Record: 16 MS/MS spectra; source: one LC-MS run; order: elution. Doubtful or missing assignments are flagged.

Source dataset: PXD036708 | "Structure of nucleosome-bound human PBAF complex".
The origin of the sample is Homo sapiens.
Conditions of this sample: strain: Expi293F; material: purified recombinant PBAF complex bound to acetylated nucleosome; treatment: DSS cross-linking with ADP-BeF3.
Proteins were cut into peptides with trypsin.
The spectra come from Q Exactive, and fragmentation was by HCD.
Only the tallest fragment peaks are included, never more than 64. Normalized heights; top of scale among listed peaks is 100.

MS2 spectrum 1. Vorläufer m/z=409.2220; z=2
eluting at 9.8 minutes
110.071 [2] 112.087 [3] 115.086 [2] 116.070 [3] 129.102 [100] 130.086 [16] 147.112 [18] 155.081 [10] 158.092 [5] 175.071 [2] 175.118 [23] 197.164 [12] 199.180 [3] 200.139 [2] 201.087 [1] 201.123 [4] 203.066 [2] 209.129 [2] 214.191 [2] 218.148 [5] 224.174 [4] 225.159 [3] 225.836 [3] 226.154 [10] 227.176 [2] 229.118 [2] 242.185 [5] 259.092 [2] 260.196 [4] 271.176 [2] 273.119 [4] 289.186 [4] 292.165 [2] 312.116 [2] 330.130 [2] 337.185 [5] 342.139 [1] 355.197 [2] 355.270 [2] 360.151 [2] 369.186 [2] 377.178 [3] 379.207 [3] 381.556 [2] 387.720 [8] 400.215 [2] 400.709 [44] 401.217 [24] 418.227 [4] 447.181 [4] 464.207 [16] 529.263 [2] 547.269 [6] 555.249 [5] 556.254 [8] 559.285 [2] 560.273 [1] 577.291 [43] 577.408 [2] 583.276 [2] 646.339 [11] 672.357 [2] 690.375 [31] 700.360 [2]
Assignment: [Carbamyl]-KVEEAAK (55%); alternatively K[Carbamyl]VEEAAK (35%)
Species: Homo sapiens
Matched peaks under the best match:
129.102	y1-H2O
130.086	y1-NH3
147.112	y1
200.139	y2-H2O
201.123	y2-NH3
218.148	y2
271.176	b2
289.186	y3
312.116	EEA-H2O internal
330.130	EEA internal
400.215	b3
400.709	precursor-NH3++
418.227	y4
529.263	b4
547.269	y5
583.276	b5-NH3
646.339	y6

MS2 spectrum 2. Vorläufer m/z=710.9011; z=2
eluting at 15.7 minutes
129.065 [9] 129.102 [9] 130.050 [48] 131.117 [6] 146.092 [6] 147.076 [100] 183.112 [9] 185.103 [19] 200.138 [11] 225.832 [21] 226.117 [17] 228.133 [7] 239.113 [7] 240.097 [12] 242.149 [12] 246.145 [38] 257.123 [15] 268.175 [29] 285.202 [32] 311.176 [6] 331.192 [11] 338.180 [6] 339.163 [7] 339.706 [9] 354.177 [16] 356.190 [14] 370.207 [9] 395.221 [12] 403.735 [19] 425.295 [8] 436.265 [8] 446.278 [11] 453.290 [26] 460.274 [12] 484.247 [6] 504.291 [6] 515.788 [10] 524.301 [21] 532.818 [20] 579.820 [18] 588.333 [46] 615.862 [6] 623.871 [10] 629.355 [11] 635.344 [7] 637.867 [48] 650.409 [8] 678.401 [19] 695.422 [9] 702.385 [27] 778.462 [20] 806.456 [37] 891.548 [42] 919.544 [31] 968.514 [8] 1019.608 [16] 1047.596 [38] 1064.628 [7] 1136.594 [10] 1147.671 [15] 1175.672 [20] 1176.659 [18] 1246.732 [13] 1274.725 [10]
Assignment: KRPAPQQIQQVQ (99%)
Molecular formula: C61H105N21O18
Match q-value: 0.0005
Species: Homo sapiens
Peptide ends: one end was not made by the enzyme
Matched peaks:
129.065	y1-H2O
130.050	y1-NH3
147.076	y1
226.117	PQ internal
228.133	y2-H2O
242.149	QI internal
246.145	y2
257.123	QQ internal
268.175	b2-NH3
285.202	b2
331.192	b6-NH3++
339.706	b6++
354.177	PQQ internal
356.190	y3-H2O
370.207	QQI internal
395.221	b7-NH3++
403.735	b7++
425.295	a4
436.265	b4-NH3
453.290	b4
460.274	b8++
484.247	y4-H2O
515.788	b9-NH3++
524.301	b9++
579.820	b10-NH3++
588.333	b10++
629.355	b11-NH3++
635.344	PAPQQI internal
637.867	b11++
650.409	a6
678.401	b6
702.385	precursor-NH3++
778.462	a7
806.456	b7
891.548	a8
919.544	b8
968.514	y8
1019.608	a9
1047.596	b9
1136.594	y10
1147.671	a10
1175.672	b10
1246.732	a11
1274.725	b11

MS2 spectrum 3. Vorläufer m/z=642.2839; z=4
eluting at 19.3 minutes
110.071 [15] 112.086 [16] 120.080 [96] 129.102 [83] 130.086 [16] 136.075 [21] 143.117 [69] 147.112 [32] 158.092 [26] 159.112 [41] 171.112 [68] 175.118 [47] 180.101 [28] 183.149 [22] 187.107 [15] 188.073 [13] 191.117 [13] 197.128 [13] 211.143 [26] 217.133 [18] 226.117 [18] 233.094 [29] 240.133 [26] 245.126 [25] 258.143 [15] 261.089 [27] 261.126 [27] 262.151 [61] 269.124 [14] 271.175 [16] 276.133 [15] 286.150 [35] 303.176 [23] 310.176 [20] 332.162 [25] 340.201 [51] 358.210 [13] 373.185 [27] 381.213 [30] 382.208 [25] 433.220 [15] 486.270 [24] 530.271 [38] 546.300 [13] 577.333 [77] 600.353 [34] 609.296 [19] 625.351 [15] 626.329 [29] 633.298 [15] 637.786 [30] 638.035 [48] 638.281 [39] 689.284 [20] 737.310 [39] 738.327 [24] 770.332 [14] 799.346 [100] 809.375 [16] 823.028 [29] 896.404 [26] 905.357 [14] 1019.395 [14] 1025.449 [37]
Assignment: VASVFANADKGDDEKNTDNSED[Dehydrated]SR (15%); alternatively VASVFANADKGDDEKNTDNS[Dehydrated]EDSR (10%); alternatively VASVFANADKGDDEKNTDNSE[Dehydrated]DSR (5%)
Matched peaks under the best match:
112.086	imm(R-NH3)
120.080	imm(F)
143.117	a2
158.092	y1-NH3
171.112	b2
175.118	y1
240.133	b3-H2O
245.126	y2-NH3
258.143	b3
262.151	y2
486.270	b5-H2O
637.786	precursor-H2O++++
638.035	precursor-NH3++++
638.281	precursor-NH3++++ isotope
689.284	y6
737.310	y20+++
770.332	y21+++
799.346	y22+++
823.028	y23+++
905.357	y8
1019.395	y9

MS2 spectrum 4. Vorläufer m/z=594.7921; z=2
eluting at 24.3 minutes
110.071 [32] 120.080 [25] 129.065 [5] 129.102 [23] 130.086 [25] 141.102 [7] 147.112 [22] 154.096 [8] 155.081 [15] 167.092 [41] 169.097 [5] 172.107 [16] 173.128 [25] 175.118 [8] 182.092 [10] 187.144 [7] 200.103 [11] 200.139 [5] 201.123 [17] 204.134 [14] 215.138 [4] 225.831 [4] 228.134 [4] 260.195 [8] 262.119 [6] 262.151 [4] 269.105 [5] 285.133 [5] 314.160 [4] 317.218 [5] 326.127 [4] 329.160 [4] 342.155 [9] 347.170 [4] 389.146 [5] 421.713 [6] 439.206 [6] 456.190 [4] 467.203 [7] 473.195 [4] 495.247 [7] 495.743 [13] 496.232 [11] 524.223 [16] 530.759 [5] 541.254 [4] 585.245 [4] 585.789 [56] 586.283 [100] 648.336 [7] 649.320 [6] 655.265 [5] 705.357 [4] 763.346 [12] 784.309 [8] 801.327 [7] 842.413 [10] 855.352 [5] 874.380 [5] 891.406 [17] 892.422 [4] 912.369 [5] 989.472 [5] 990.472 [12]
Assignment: QAFH[Carbamidomethyl]MEQLK (70%)
Matched peaks:
110.071	imm(H)
120.080	imm(F)
129.102	y1-H2O
130.086	y1-NH3
147.112	y1
172.107	a2
182.092	b2-H2O
200.103	b2
260.195	y2
262.119	b4-H2O++
314.160	FH[Carbamidomethyl]-CO internal
326.127	H[Carbamidomethyl]M internal
329.160	b3-H2O
342.155	FH[Carbamidomethyl] internal
347.170	b3
389.146	MEQ internal
421.713	y6++
456.190	b7-H2O++
473.195	FH[Carbamidomethyl]M internal
495.247	y7++
524.223	b4-NH3
530.759	y8++
541.254	b4
585.789	precursor-H2O++
586.283	precursor-NH3++
648.336	y5
655.265	b5-NH3
784.309	b6-NH3
801.327	b6
842.413	y6
912.369	b7-NH3
989.472	y7

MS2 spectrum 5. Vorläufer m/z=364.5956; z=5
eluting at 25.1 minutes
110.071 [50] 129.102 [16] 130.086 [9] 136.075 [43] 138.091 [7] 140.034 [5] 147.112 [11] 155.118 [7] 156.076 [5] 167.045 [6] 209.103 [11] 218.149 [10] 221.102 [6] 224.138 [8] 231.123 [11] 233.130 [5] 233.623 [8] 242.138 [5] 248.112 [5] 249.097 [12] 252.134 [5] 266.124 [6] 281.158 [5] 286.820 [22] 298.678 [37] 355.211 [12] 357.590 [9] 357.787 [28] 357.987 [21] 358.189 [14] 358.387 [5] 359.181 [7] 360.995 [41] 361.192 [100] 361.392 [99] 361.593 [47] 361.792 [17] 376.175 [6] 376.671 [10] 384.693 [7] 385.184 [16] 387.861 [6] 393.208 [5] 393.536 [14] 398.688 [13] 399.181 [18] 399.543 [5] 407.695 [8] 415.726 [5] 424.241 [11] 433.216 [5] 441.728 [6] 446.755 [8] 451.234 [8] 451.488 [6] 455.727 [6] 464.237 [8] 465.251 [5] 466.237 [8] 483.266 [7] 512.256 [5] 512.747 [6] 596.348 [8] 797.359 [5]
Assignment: QKHQEYLNS[Dehydrated]ILQHAK (80%)
Matched peaks:
110.071	imm(H)
129.102	y1-H2O
130.086	y1-NH3
136.075	imm(Y)
147.112	y1
209.103	HA internal
218.149	y2
233.623	y4-NH3++
242.138	y4++
266.124	HQ internal
298.678	y5++
355.211	y3
360.995	precursor-H2O^5
361.192	precursor-NH3^5
361.392	precursor-NH3^5 isotope
361.593	precursor-NH3^5 2nd isotope
361.792	precursor-NH3^5 3rd isotope
398.688	b6-H2O++
399.181	b6-NH3++
407.695	b6++
446.755	y8++
455.727	b7-NH3++
464.237	b7++
466.237	y4-NH3
483.266	y4
512.256	b8-H2O++
512.747	b8-NH3++
596.348	y5
797.359	b6-NH3

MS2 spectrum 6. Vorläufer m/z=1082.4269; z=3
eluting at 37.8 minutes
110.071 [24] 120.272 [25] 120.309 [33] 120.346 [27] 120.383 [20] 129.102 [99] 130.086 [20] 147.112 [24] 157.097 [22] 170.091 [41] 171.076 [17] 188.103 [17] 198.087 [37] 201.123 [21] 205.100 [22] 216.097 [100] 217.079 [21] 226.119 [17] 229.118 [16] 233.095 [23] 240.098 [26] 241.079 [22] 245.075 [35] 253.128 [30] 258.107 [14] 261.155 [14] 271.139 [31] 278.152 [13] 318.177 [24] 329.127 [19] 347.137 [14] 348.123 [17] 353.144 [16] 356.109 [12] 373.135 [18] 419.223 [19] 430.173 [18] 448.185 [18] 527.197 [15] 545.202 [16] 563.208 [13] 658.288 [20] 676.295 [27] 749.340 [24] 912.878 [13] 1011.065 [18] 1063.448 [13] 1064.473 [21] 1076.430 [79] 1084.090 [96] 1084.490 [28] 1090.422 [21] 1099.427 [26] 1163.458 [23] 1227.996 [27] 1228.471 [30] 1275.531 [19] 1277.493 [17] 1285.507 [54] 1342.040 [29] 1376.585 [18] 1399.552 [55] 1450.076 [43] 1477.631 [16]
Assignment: GGTMTDLDEQEDESMETTGKD[Dehydrated]EDENSTGNK (35%); alternatively GGTMTDLDEQEDESMETTGKDED[Dehydrated]ENSTGNK (35%); alternatively GGTMTDLDEQEDESMETTGKDE[Dehydrated]DENSTGNK (15%)
Species: Homo sapiens
Matched peaks under the best match:
129.102	y1-H2O
130.086	y1-NH3
147.112	y1
188.103	a3
198.087	b3-H2O
201.123	DL-CO internal
205.100	TM-CO internal
216.097	b3
217.079	TD internal
226.119	KD[Dehydrated] internal
229.118	DL internal
233.095	TM internal
240.098	EQ-H2O internal
245.075	DE internal
258.107	EQ internal
261.155	y2
318.177	y3
329.127	b4-H2O
347.137	b4
348.123	MTD internal
373.135	DEQ internal
419.223	y4
430.173	b5-H2O
448.185	b5
545.202	b6-H2O
563.208	b6
658.288	b7-H2O
676.295	b7
749.340	y7
912.878	y17++
1076.430	precursor-H2O+++
1090.422	y10
1099.427	y20++
1163.458	y21++
1275.531	y12
1285.507	y23++
1342.040	y24++
1376.585	y13
1399.552	y25++
1450.076	y26++
1477.631	y14

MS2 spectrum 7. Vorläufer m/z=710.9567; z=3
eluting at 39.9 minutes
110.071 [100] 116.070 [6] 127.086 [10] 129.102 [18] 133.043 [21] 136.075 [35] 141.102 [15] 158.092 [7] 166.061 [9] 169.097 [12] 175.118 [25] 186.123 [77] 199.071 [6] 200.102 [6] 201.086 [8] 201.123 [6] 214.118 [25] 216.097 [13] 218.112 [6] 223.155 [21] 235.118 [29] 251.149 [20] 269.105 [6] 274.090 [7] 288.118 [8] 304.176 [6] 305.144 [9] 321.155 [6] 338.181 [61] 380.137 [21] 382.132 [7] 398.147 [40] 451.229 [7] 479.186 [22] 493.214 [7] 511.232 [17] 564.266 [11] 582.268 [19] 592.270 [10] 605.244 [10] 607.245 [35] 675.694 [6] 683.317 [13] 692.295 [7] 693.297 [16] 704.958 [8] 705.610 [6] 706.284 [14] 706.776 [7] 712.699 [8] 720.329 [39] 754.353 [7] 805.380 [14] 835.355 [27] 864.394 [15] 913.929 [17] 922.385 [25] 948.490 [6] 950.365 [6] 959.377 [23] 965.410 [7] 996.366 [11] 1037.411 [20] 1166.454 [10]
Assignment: NVPHEDIC[Carbamidomethyl]EDSDID[Dehydrated]GDYR (45%); alternatively NVPHEDIC[Carbamidomethyl]EDSDIDGD[Dehydrated]YR (45%)
Species: Homo sapiens
Matched peaks under the best match:
110.071	imm(H)
133.043	imm(C(cam))
136.075	imm(Y)
158.092	y1-NH3
175.118	y1
186.123	a2
214.118	b2
235.118	PH internal
321.155	y2-NH3
338.181	y2
382.132	HED internal
479.186	PHED internal
592.270	PHEDI internal
605.244	b10++
607.245	y5
692.295	b6
704.958	precursor-H2O+++
720.329	y6
805.380	b7
835.355	y7
922.385	y8
950.365	y16-H2O++
959.377	y16++
965.410	b8
1037.411	y9
1166.454	y10

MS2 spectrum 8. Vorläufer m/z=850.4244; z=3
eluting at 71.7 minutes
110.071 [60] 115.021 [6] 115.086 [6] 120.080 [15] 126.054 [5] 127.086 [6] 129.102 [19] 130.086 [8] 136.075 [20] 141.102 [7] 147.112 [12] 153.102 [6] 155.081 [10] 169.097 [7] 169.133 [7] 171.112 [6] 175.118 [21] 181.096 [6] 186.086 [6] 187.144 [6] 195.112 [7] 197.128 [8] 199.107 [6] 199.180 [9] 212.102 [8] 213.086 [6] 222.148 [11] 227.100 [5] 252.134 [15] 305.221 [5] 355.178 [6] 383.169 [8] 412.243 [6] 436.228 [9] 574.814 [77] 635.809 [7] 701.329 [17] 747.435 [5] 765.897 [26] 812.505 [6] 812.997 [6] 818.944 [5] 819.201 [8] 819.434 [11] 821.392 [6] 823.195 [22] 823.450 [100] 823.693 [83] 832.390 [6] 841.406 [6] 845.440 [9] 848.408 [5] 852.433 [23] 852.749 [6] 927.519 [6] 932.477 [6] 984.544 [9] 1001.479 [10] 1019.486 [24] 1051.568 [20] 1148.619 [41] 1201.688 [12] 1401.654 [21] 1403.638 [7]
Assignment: ANIHPSGSGPTPPGMPPMPGNILGPR (90%)
Molecular formula: C111H177N33O32S2
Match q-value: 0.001
Species: Homo sapiens
Peptide ends: one end was not made by the enzyme
Matched peaks:
110.071	imm(H)
175.118	y1
186.086	b2
252.134	PPG internal
412.243	y8++
436.228	b4
574.814	y11++
635.809	b14++
701.329	b15++
765.897	y15++
821.392	b9
1001.479	b11-H2O
1019.486	b11
1051.568	y10
1148.619	y11
1401.654	b15

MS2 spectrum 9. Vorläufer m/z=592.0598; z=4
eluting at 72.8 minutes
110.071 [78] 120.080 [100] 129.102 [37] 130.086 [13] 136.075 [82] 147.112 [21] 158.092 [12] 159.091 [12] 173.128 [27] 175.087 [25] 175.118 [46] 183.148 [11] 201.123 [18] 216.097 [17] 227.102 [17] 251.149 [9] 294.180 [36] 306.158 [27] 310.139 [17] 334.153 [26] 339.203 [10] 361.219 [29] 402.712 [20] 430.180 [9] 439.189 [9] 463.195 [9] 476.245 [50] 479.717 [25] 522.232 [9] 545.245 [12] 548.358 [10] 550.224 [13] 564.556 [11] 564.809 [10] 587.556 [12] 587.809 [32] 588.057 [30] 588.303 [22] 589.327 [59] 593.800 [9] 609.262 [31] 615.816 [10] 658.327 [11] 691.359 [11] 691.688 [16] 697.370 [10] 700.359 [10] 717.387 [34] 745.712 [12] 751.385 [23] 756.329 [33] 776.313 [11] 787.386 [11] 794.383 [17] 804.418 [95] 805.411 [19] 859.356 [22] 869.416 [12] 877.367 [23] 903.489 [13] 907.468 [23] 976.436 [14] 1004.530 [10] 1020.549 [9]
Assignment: FWESPETVSQLDSVRVWLGK via the M+2 peak (60%)
Matched peaks:
120.080	imm(F)
129.102	y1-H2O
130.086	y1-NH3
147.112	y1
159.091	imm(W)
306.158	a2
334.153	b2
463.195	b3
522.232	a4
550.224	b4
776.313	b6
859.356	b7-H2O
877.367	b7
976.436	b8

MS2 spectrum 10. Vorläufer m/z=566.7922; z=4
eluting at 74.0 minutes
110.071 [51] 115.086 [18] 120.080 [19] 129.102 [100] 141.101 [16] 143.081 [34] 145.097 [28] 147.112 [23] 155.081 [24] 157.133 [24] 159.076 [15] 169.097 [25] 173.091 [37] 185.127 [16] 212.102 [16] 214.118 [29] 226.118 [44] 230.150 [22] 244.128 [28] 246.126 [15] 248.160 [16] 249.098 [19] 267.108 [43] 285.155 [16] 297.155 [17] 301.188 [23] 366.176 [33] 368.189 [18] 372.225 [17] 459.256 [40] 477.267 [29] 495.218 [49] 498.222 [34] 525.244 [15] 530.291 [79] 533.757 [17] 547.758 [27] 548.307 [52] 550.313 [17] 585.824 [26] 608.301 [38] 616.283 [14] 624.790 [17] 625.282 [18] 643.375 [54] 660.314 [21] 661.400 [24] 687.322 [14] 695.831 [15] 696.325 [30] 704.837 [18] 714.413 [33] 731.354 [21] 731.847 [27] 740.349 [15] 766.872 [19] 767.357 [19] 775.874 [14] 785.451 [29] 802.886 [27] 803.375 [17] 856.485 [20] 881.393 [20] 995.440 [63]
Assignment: no reliable match

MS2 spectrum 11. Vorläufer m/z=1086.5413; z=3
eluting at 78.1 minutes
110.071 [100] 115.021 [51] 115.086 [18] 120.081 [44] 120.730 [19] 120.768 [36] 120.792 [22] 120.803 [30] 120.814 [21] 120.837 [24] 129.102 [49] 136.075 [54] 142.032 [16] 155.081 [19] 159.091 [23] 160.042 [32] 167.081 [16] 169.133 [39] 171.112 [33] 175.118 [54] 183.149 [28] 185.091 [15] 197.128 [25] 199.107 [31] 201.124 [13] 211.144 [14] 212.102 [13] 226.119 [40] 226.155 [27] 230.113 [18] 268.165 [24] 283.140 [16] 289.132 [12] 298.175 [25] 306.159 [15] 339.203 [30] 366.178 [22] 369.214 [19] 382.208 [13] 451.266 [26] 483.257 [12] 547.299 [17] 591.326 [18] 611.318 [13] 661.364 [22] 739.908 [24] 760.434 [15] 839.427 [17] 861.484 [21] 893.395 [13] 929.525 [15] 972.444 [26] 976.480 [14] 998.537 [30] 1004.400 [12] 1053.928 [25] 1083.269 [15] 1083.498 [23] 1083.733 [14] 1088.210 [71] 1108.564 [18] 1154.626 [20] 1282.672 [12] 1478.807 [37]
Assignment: TPVANQSSN[Deamidated]LTATQMSFPVQGVHTVAQTVSR (65%); alternatively TPVANQSSNLTATQ[Deamidated]MSFPVQGVHTVAQTVSR (10%); alternatively TPVANQSSNLTATQMSFPVQGVHTVAQTVSR via the M+1 peak (5%)
Species: Homo sapiens
Matched peaks under the best match:
110.071	imm(H)
120.081	imm(F)
171.112	a2
175.118	y1
199.107	b2
268.165	PVA internal
298.175	b3
369.214	b4
382.208	PVAN internal
483.257	b5
611.318	b6
661.364	y6
739.908	y14++
760.434	y7
861.484	y8
998.537	y9
1154.626	y11
1282.672	y12
1478.807	y14

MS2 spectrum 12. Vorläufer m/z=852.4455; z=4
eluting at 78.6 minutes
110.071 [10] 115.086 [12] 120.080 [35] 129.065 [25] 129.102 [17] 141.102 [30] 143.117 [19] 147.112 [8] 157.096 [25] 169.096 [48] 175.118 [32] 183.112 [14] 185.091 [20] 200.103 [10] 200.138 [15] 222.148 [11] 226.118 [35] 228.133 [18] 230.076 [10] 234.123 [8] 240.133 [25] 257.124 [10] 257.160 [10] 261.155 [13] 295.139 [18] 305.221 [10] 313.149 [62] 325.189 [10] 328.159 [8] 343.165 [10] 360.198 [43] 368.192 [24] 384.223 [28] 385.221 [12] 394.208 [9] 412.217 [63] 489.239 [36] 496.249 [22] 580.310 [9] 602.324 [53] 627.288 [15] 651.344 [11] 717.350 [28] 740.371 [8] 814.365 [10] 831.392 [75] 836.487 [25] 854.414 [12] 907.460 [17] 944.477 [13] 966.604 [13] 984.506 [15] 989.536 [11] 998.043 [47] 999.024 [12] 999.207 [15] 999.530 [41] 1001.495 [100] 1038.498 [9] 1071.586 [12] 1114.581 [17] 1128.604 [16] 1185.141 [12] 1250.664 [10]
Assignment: SPQVPAAQQMLNFPEKN[Ammonia-loss]KEKPVDLQNFGLR (15%); alternatively SPQVPAAQQMLNFPEKNKEKPVDLQN[Ammonia-loss]FGLR (15%); alternatively SPQVPAAQQMLNFPEKNKEKPVDLQ[Ammonia-loss]NFGLR (5%)
Matched peaks under the best match:
120.080	imm(F)
157.096	a2
175.118	y1
185.091	b2
240.133	PAA internal
295.139	b3-H2O
313.149	b3
328.159	AQQ internal
368.192	PAAQ internal
384.223	a4
394.208	b4-H2O
412.217	b4
496.249	PAAQQ internal
580.310	b6
627.288	PAAQQM internal
651.344	b7
907.460	b9
998.043	y17++
1038.498	b10
1185.141	y20++
1250.664	y21++

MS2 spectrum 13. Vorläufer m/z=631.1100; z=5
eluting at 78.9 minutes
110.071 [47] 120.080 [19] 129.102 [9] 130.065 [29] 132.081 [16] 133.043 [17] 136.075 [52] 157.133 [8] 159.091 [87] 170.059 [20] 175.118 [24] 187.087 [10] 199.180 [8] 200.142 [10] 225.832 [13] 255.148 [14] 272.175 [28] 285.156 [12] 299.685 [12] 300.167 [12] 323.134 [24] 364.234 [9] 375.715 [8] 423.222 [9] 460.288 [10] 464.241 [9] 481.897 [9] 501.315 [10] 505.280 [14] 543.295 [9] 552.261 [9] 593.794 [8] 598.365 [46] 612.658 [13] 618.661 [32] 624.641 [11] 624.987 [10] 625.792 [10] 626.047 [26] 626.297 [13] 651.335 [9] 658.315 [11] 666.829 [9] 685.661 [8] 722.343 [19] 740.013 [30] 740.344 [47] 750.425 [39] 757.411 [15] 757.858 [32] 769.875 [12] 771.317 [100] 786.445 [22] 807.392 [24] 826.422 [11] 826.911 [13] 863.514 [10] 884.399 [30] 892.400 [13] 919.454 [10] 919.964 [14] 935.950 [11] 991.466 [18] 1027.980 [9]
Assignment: LLHSPHQNVC[Carbamidomethyl]EQAVWALGNIIGD[Dehydrated]GPQC[Carbamidomethyl]R (35%)
Matched peaks:
110.071	imm(H)
133.043	imm(C(cam))
159.091	imm(W)
175.118	y1
199.180	a2
285.156	LGN internal
364.234	b3
464.241	b8++
481.897	b12+++
593.794	b10++
658.315	b11++
722.343	b12++
757.858	b13++
769.875	y14++
771.317	y7
807.392	b14++
884.399	y8
935.950	b16++

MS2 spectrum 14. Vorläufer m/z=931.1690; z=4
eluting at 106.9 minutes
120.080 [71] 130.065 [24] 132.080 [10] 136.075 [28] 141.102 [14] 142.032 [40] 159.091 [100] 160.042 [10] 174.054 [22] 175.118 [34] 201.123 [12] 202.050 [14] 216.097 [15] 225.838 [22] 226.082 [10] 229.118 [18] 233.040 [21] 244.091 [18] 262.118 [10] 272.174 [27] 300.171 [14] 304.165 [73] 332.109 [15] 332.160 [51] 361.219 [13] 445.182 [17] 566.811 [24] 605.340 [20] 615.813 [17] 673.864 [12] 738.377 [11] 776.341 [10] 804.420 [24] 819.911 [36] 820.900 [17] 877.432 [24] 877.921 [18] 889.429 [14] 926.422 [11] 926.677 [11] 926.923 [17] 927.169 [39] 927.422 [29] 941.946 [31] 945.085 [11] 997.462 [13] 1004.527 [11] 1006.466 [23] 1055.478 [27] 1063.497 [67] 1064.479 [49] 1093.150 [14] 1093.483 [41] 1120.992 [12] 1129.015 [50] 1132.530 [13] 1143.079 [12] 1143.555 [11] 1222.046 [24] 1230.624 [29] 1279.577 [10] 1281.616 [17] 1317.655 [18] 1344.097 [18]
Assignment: W[Dioxidation]ILDTDIFNEWMNEEDYEVDENRKPVSFR (90%)
Molecular formula: C165H237N41O56S
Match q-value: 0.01
Species: Homo sapiens
Matched peaks:
120.080	imm(F)
136.075	imm(Y)
159.091	imm(W)
175.118	y1
201.123	LD-CO internal
216.097	NE-CO internal
226.082	NE-H2O internal
229.118	LD internal
244.091	NE internal
262.118	FN internal
304.165	a2
332.109	DTD internal
332.160	b2
566.811	y9++
605.340	y5
615.813	y10-NH3++
673.864	y11++
738.377	y12++
776.341	b6
819.911	y13++
877.432	y14++
889.429	b7
926.677	precursor-H2O++++
926.923	precursor-NH3++++
927.169	precursor-NH3++++ isotope
927.422	precursor-NH3++++ 2nd isotope
941.946	y15++
945.085	y22+++
997.462	y16-H2O++
1006.466	y16++
1063.497	y17++
1093.150	y26+++
1093.483	y26+++ isotope
1129.015	y18++
1132.530	b9-H2O
1222.046	y19++
1230.624	y10-NH3
1279.577	b10

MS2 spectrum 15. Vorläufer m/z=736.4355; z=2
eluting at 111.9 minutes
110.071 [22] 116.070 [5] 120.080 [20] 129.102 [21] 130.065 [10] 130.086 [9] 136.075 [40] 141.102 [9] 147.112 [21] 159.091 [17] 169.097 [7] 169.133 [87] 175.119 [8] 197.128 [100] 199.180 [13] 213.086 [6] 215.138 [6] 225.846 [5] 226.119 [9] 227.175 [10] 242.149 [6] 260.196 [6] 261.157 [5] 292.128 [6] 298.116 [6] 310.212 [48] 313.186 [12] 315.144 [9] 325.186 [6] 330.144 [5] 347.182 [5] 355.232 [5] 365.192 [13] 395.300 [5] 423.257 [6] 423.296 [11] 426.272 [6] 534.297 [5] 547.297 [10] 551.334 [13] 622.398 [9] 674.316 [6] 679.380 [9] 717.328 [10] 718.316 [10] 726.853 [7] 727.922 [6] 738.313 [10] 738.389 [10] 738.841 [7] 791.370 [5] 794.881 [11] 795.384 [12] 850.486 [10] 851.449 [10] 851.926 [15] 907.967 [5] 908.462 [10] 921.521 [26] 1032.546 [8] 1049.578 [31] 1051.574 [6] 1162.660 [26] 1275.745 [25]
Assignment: PVIIQALWQYIK (99%)
Molecular formula: C73H114N16O16
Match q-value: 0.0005
Species: Homo sapiens
Matched peaks:
129.102	y1-H2O
130.086	y1-NH3
136.075	imm(Y)
147.112	y1
159.091	imm(W)
169.133	a2
197.128	b2
199.180	II-CO internal
227.175	II internal
242.149	IQ internal
260.196	y2
292.128	QY internal
310.212	b3
313.186	IQA internal
315.144	WQ internal
355.232	IIQ internal
395.300	a4
423.257	y3
423.296	b4
426.272	IIQA internal
534.297	y4-NH3
622.398	b6
727.922	precursor-NH3++
850.486	y6
921.521	y7
1032.546	y8-NH3
1049.578	y8
1162.660	y9
1275.745	y10

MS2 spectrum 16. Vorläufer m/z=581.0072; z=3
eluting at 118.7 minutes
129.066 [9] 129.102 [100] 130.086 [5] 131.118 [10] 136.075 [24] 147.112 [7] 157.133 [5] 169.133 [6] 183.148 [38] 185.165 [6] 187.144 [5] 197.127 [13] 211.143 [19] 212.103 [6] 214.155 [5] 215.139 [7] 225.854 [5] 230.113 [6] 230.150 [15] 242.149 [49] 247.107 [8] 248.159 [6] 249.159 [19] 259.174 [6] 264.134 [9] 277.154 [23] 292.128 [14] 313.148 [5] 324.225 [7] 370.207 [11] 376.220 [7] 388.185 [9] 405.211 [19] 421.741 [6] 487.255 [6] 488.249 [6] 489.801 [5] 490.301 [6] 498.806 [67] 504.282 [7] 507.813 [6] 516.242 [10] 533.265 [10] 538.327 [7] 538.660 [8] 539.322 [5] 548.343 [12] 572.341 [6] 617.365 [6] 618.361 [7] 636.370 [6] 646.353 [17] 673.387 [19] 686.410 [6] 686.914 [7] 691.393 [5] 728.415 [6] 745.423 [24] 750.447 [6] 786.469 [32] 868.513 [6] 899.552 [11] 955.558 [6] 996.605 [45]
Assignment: GALQYLVPILTQT[Dehydrated]LTK (45%); alternatively GALQYLVPILT[Dehydrated]QTLTK (20%); alternatively GALQYLVPILTQTLT[Dehydrated]K (20%)
Species: Homo sapiens
Matched peaks under the best match:
129.066	b2
129.102	y1-H2O
130.086	y1-NH3
136.075	imm(Y)
147.112	y1
169.133	VP-CO internal
183.148	PI-CO internal
187.144	LT-CO internal
197.127	VP internal
211.143	PI internal
212.103	QT[Dehydrated] internal
214.155	a3
215.139	LT internal
230.113	TQ internal
230.150	y2-H2O
242.149	b3
248.159	y2
249.159	YL-CO internal
264.134	QY-CO internal
277.154	YL internal
292.128	QY internal
313.148	TQT[Dehydrated] internal
324.225	PIL internal
370.207	b4
376.220	YLV internal
405.211	LQY internal
489.801	y9-H2O++
498.806	y9++
504.282	QYLV internal
516.242	b5-NH3
533.265	b5
538.327	y14+++
538.660	y14+++ isotope
548.343	y10++
572.341	y5
618.361	a6
636.370	PILTQT[Dehydrated] internal
646.353	b6
673.387	y6
686.410	y12++
686.914	y12++ isotope
745.423	b7
750.447	y13++
786.469	y7
899.552	y8
955.558	b9
996.605	y9